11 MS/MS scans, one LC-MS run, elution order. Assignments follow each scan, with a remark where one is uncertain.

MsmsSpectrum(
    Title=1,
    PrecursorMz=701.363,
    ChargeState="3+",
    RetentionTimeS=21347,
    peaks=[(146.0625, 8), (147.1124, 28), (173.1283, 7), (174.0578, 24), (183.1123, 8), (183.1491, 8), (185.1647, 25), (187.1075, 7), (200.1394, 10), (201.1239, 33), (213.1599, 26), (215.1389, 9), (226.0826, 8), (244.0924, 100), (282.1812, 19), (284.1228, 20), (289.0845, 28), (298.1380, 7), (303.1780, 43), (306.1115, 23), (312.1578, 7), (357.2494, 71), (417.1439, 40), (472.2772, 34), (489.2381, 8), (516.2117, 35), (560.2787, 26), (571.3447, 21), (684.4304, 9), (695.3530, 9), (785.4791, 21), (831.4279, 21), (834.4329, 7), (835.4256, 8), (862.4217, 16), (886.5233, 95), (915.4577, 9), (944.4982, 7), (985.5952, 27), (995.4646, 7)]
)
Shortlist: {"ISVMGGEQAANVLATVAADQR with an M+1 precursor": "fairly confident"}
Elemental formula: C87H149N27O31S
Bond coverage: 6 of 20
Source protein: methylcrotonoyl-CoA carboxylase (TRIADDRAFT_37004, B3RHY6)
Peak identities:
| m/z | ion |
|---|---|
| 173.1283 | a2 |
| 183.1123 | b2-H2O |
| 201.1239 | b2 |
| 282.1812 | b3-H2O |
| 303.1780 | y2 |
| 489.2381 | y4 |
| 560.2787 | y5 |
| 695.3530 | prec-NH3+++ |
| 831.4279 | y8 |
| 944.4982 | y9 |

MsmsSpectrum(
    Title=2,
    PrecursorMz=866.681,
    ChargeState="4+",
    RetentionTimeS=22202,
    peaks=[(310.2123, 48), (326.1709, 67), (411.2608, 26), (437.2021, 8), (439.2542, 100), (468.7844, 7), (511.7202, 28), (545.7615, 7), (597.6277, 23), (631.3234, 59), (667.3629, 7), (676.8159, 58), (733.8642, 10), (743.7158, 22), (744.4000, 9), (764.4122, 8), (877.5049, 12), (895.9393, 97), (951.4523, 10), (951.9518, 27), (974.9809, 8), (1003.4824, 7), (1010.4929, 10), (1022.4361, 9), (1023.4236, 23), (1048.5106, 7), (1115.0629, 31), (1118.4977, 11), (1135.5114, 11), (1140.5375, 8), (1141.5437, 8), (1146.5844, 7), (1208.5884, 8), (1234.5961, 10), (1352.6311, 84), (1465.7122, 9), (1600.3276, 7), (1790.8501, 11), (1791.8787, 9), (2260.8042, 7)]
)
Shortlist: {"YASIC(+57.02)QQNGIVPIVEPEVIPDGDHSLPVC(+57.02)QK with an M+1 precursor": "fairly confident"}
Elemental formula: C151H240N40O49S2
Bond coverage: 9 of 30
Source protein: Fructose-bisphosphate aldolase (TRIADDRAFT_38271, B3S803)
Peak identities:
| m/z | ion |
|---|---|
| 310.2123 | internal IVP |
| 326.1709 | internal VEP |
| 439.2542 | internal PIVE |
| 597.6277 | y16+++ |
| 631.3234 | y5 |
| 676.8159 | y12++ |
| 743.7158 | y20+++ |
| 744.4000 | y6 |
| 895.9393 | y16++ |
| 951.4523 | y17-H2O++ |
| 951.9518 | y17-NH3++ |
| 1022.4361 | b9 |
| 1115.0629 | y20++ |
| 1118.4977 | b10-NH3 |
| 1135.5114 | b10 |
| 1140.5375 | y10 |
| 1141.5437 | y10 isotope |
| 1234.5961 | b11 |
| 1352.6311 | y12 |
| 1465.7122 | y13 |
| 1790.8501 | y16 |

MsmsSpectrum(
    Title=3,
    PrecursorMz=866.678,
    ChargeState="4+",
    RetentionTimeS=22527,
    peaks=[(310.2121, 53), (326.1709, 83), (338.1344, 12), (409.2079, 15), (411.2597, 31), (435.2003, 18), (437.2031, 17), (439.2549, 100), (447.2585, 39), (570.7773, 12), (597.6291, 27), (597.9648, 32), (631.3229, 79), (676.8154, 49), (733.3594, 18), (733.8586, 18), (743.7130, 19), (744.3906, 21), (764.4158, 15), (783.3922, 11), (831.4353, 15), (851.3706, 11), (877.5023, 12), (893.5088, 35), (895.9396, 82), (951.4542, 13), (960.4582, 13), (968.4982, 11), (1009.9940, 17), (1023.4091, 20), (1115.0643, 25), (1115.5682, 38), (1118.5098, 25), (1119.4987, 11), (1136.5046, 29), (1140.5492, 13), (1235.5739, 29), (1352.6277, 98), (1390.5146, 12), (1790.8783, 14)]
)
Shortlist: {"YASIC(+57.02)QQN(+0.98)GIVPIVEPEVIPDGDHSLPVC(+57.02)QK": "fairly confident"}
Elemental formula: C151H239N39O50S2
Bond coverage: 13 of 30
Source protein: Fructose-bisphosphate aldolase (TRIADDRAFT_38271, B3S803)
Peak identities:
| m/z | ion |
|---|---|
| 310.2121 | internal IVP |
| 326.1709 | internal VEP |
| 435.2003 | y3 |
| 439.2549 | internal PIVE |
| 570.7773 | y10++ |
| 597.6291 | y16+++ |
| 597.9648 | y16+++ isotope |
| 631.3229 | y5 |
| 676.8154 | y12++ |
| 733.3594 | y13++ |
| 733.8586 | y13++ isotope |
| 743.7130 | y20+++ |
| 831.4353 | y7 |
| 851.3706 | b7 |
| 895.9396 | y16++ |
| 960.4582 | y17++ |
| 968.4982 | y8 |
| 1009.9940 | y18++ |
| 1115.0643 | y20++ |
| 1115.5682 | y20++ isotope |
| 1136.5046 | b10 |
| 1140.5492 | y10 |
| 1235.5739 | b11 |
| 1352.6277 | y12 |
| 1790.8783 | y16 |

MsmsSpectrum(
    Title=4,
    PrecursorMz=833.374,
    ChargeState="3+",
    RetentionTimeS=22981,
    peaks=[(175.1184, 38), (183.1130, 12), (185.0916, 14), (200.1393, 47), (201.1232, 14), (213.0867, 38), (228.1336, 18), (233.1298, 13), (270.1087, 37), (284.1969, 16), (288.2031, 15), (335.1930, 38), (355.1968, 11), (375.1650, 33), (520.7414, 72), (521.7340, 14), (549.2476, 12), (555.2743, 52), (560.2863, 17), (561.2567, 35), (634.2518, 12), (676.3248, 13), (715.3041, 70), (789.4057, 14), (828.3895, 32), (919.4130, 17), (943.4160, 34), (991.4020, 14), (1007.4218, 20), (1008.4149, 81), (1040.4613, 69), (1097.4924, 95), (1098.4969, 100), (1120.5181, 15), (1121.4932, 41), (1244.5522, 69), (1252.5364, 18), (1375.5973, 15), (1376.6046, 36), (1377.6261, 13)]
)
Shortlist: {"KMN(+0.98)GDSPYNIMFGPDIC(+57.02)GYSTK with an M+2 precursor": "fairly confident"}
Elemental formula: C108H162N26O36S3
Bond coverage: 12 of 21
Source protein: Calreticulin (TRIADDRAFT_63359, B3S3X6)
Peak identities:
| m/z | ion |
|---|---|
| 185.0916 | internal SP |
| 200.1393 | internal NI-CO |
| 213.0867 | internal PD |
| 228.1336 | internal NI |
| 270.1087 | internal GPD |
| 335.1930 | y3 |
| 375.1650 | b3 |
| 520.7414 | y9++ |
| 549.2476 | y10++ |
| 555.2743 | y5 |
| 561.2567 | b10++ |
| 634.2518 | b6 |
| 715.3041 | y6 |
| 828.3895 | y7 |
| 943.4160 | y8 |
| 991.4020 | b9-NH3 |
| 1008.4149 | b9 |
| 1040.4613 | y9 |
| 1097.4924 | y10 |
| 1098.4969 | y10 isotope |
| 1121.4932 | b10 |
| 1244.5522 | y11 |
| 1252.5364 | b11 |
| 1375.5973 | y12 |
| 1376.6046 | y12 isotope |

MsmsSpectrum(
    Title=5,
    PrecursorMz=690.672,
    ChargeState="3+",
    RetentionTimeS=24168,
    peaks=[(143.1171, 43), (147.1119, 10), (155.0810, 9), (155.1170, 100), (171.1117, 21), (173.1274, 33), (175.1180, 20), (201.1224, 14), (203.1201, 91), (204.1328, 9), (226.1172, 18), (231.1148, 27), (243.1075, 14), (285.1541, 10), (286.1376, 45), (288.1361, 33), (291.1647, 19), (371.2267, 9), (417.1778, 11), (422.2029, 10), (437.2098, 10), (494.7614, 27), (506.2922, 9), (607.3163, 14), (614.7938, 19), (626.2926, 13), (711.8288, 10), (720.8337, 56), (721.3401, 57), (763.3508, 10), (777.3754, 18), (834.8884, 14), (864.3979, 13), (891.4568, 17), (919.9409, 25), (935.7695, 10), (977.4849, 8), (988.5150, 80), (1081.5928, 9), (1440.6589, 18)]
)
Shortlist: {"VMGLDLPDGGHLTHGFMSGK with an M+1 precursor": "confident"}
Elemental formula: C90H141N25O27S2
Bond coverage: 14 of 19
Source protein: glycine hydroxymethyltransferase (TRIADDRAFT_53932, B3RMF1)
Peak identities:
| m/z | ion |
|---|---|
| 143.1171 | internal GL-CO |
| 147.1119 | y1 |
| 171.1117 | internal GL |
| 203.1201 | a2 |
| 204.1328 | y2 |
| 231.1148 | b2 |
| 286.1376 | internal GLD |
| 288.1361 | b3 |
| 291.1647 | y3 |
| 417.1778 | internal MGLD |
| 422.2029 | y4 |
| 614.7938 | y12++ |
| 626.2926 | y6 |
| 711.8288 | y14-H2O++ |
| 720.8337 | y14++ |
| 721.3401 | y14++ isotope |
| 763.3508 | y7 |
| 777.3754 | y15++ |
| 834.8884 | y16++ |
| 864.3979 | y8 |
| 919.9409 | y18++ |
| 977.4849 | y9 |
| 1440.6589 | y14 |

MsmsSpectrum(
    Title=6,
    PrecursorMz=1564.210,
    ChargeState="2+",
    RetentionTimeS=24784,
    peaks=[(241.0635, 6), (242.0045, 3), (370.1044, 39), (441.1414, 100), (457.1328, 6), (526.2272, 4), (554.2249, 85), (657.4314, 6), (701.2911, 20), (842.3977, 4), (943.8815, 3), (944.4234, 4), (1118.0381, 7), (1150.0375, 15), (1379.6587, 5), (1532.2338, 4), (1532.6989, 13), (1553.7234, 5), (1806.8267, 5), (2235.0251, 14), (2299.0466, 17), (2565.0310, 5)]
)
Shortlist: {"C(+39.99)PEALFQPAFLGM(+15.99)ESAGIHETTYNSVMK": "doubtful", "C(+39.99)PEALFQPAFLGMESAGIHETTYNSVM(+15.99)K": "doubtful"}
Peak identities for the leading candidate:
| m/z | ion |
|---|---|
| 241.0635 | b2 |
| 370.1044 | b3 |
| 441.1414 | b4 |
| 526.2272 | a5 |
| 554.2249 | b5 |
| 701.2911 | b6 |
| 842.3977 | y7 |
| 1118.0381 | y21-CH4SO++ |
| 1150.0375 | y21++ |
| 1379.6587 | y12 |
| 1806.8267 | y17-CH4SO |
| 2299.0466 | y21 |

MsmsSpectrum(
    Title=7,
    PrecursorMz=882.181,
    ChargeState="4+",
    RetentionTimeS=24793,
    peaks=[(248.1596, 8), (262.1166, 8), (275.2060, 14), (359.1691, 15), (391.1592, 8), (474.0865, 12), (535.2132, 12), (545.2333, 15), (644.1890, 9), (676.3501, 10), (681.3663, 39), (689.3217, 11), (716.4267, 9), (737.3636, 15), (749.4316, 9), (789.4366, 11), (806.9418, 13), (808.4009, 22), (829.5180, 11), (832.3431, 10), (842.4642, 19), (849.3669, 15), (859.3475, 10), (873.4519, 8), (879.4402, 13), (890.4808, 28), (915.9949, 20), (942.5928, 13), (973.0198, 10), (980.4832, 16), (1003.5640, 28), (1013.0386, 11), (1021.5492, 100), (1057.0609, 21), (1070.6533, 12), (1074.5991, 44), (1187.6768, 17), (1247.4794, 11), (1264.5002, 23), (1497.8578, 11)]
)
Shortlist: {"YGQDATNVGDEGGFAPNFADGGEALQLLQEAIKK with an M+2 precursor": "fairly confident"}
Elemental formula: C154H235N41O54
Bond coverage: 15 of 33
Source protein: Enolase (TRIADDRAFT_37880, B3RZY5)
Peak identities:
| m/z | ion |
|---|---|
| 262.1166 | internal NF |
| 275.2060 | y2 |
| 359.1691 | internal PNF |
| 391.1592 | internal EGGF |
| 535.2132 | b5 |
| 545.2333 | internal PNFAD |
| 681.3663 | y19+++ |
| 716.4267 | y6 |
| 749.4316 | y14++ |
| 806.9418 | y15++ |
| 829.5180 | y7 |
| 832.3431 | b8-NH3 |
| 842.4642 | y16++ |
| 849.3669 | b8 |
| 915.9949 | y17++ |
| 942.5928 | y8 |
| 973.0198 | y18++ |
| 1013.0386 | y19-NH3++ |
| 1021.5492 | y19++ |
| 1057.0609 | y20++ |
| 1070.6533 | y9 |
| 1247.4794 | b13-NH3 |
| 1264.5002 | b13 |
| 1497.8578 | y14 |

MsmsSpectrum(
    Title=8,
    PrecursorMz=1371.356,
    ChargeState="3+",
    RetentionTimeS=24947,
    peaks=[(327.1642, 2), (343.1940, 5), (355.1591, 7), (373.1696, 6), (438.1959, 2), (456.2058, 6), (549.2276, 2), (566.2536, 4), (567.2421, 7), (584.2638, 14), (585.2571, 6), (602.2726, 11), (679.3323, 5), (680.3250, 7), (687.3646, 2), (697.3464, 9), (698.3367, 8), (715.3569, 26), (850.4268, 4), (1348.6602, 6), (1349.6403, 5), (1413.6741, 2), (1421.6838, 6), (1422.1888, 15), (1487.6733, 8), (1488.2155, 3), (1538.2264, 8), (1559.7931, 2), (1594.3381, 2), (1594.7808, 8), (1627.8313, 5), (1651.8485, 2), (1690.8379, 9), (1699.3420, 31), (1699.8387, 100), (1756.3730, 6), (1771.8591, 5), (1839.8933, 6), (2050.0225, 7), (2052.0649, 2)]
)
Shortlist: {"N(+0.98)GSITQIPILTMPNDDITHPIPDLTGYITEGQIYVDR": "fairly confident"}
Elemental formula: C182H287N45O61S
Bond coverage: 9 of 36
Source protein: Vacuolar proton pump subunit B (TRIADDRAFT_32492, B3SAY3)
Peak identities:
| m/z | ion |
|---|---|
| 343.1940 | internal ITQ |
| 355.1591 | b4-H2O |
| 373.1696 | b4 |
| 456.2058 | b5-H2O |
| 584.2638 | b6-H2O |
| 585.2571 | b6-NH3 |
| 602.2726 | b6 |
| 687.3646 | a7 |
| 697.3464 | b7-H2O |
| 698.3367 | b7-NH3 |
| 715.3569 | b7 |
| 850.4268 | y7 |
| 1413.6741 | y12 |
| 1421.6838 | y25++ |
| 1422.1888 | y25++ isotope |
| 1627.8313 | y14 |
| 1690.8379 | y30-NH3++ |
| 1699.3420 | y30++ |
| 1699.8387 | y30++ isotope |
| 1771.8591 | b33-H2O++ |
| 1839.8933 | y16 |
| 2050.0225 | y18 |

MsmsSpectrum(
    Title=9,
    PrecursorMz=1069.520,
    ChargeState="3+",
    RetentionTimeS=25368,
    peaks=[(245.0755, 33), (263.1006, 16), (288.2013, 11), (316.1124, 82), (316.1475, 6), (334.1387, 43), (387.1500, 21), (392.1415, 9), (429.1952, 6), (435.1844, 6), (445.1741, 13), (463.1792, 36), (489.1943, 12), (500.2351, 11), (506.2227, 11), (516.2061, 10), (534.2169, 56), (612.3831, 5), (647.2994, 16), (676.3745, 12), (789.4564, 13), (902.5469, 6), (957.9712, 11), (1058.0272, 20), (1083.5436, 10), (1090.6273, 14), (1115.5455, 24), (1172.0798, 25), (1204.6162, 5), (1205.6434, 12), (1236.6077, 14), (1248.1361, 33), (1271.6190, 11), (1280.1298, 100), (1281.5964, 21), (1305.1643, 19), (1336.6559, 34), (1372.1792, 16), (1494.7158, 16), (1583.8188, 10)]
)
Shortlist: {"AFDEAISELDSLSEDSYKDSTLIM(+15.99)QLLR with an M+1 precursor": "confident"}
Elemental formula: C138H221N33O52S
Bond coverage: 16 of 27
Source protein: 14-3-3 domain-containing protein (TRIADDRAFT_63361, B3S468)
Peak identities:
| m/z | ion |
|---|---|
| 245.0755 | internal DE |
| 263.1006 | internal FD |
| 288.2013 | y2 |
| 316.1124 | internal DEA |
| 316.1475 | internal LDS |
| 334.1387 | b3 |
| 392.1415 | internal FDE |
| 429.1952 | internal DEAI |
| 435.1844 | a4 |
| 445.1741 | b4-H2O |
| 463.1792 | b4 |
| 506.2227 | a5 |
| 516.2061 | b5-H2O |
| 534.2169 | b5 |
| 612.3831 | y5-CH4SO |
| 647.2994 | b6 |
| 676.3745 | y5 |
| 789.4564 | y6 |
| 902.5469 | y7 |
| 957.9712 | y16++ |
| 1058.0272 | y18++ |
| 1083.5436 | y19-CH4SO++ |
| 1090.6273 | y9 |
| 1115.5455 | y19++ |
| 1172.0798 | y20++ |
| 1205.6434 | y10 |
| 1236.6077 | y21++ |
| 1271.6190 | y22-NH3++ |
| 1280.1298 | y22++ |
| 1336.6559 | y23++ |
| 1372.1792 | y24++ |
| 1583.8188 | y13 |

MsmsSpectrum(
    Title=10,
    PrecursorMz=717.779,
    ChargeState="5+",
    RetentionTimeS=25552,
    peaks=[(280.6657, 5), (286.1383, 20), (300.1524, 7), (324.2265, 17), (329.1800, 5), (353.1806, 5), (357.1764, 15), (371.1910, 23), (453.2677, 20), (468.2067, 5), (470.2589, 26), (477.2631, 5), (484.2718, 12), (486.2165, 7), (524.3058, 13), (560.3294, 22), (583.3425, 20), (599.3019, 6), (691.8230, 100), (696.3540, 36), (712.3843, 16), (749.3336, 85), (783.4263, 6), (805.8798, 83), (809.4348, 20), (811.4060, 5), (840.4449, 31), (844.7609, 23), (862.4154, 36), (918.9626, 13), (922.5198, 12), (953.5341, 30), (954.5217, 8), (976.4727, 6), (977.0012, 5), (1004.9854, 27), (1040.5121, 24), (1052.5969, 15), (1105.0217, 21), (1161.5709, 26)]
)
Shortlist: {"AVDALIEQLVPLLEAGDIIIDGGNSQYTDTQRR with an M+1 precursor": "confident"}
Elemental formula: C155H255N43O54
Bond coverage: 19 of 32
Source protein: 6-phosphogluconate dehydrogenase, decarboxylating (TRIADDRAFT_64046, B3S0A8)
Peak identities:
| m/z | ion |
|---|---|
| 280.6657 | y4++ |
| 286.1383 | b3 |
| 300.1524 | internal DAL |
| 324.2265 | internal PLL |
| 329.1800 | y5-H2O++ |
| 353.1806 | internal IEQ-H2O |
| 357.1764 | b4 |
| 371.1910 | internal IEQ |
| 453.2677 | internal PLLE |
| 470.2589 | b5 |
| 524.3058 | internal PLLEA |
| 560.3294 | y4 |
| 583.3425 | b6 |
| 691.8230 | y12++ |
| 712.3843 | b7 |
| 749.3336 | y13++ |
| 805.8798 | y14++ |
| 840.4449 | b8 |
| 844.7609 | y23+++ |
| 862.4154 | y15++ |
| 918.9626 | y16++ |
| 953.5341 | b9 |
| 976.4727 | y17++ |
| 1004.9854 | y18++ |
| 1040.5121 | y19++ |
| 1052.5969 | b10 |
| 1105.0217 | y20++ |
| 1161.5709 | y21++ |

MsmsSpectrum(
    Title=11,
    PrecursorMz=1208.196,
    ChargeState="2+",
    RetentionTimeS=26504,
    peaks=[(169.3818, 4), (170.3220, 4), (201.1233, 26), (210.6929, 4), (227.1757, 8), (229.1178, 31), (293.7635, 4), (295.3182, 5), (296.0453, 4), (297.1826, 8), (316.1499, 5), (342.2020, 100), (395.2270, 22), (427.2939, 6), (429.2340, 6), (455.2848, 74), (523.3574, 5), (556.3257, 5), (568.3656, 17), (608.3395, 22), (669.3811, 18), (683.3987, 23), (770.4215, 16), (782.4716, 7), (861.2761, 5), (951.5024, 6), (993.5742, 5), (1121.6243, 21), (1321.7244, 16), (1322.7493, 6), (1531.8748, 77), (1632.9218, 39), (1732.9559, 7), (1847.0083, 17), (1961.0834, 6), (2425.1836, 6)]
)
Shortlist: {"DILLLDVTPLSLGIETLGGVFTK with an M+1 precursor": "confident"}
Elemental formula: C112H188N24O34
Bond coverage: 12 of 22
Peak identities:
| m/z | ion |
|---|---|
| 201.1233 | a2 |
| 227.1757 | internal IL |
| 229.1178 | b2 |
| 316.1499 | internal DVT |
| 342.2020 | b3 |
| 395.2270 | y3 |
| 427.2939 | a4 |
| 429.2340 | internal LDVT |
| 455.2848 | b4 |
| 568.3656 | b5 |
| 608.3395 | y6 |
| 683.3987 | b6 |
| 782.4716 | b7 |
| 951.5024 | y9 |
| 1121.6243 | y11 |
| 1321.7244 | y13 |
| 1531.8748 | y15 |
| 1632.9218 | y16 |
| 1847.0083 | y18 |

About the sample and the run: The sample was obtained from Trichoplax sp. H2. Experimental condition: material: whole animals. The digestion used trypsin. Instrument used: Q Exactive. Fragmentation used: HCD.